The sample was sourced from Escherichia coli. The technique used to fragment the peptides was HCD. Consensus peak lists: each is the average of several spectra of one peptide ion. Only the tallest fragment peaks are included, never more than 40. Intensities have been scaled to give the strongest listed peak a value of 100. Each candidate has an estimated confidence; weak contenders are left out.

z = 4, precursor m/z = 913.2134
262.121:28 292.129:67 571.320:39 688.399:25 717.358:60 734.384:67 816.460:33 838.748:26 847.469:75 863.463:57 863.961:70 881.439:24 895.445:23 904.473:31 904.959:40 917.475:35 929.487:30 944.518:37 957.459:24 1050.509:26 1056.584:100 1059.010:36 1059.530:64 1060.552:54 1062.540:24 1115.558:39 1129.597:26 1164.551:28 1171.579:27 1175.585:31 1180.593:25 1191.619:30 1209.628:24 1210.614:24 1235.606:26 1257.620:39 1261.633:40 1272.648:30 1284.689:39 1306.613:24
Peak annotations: {"292.129": "int(AGY)", "571.320": "y(6)+", "717.358": "y(7)-NH3+", "734.384": "y(7)+", "847.469": "y(8)+", "917.475": "b(8)+", "1191.619": "y(11)+"}
Hits:
1. EKWTSTAIITQPDVGQIAGYNNAMNVIYGQAAPK: tentative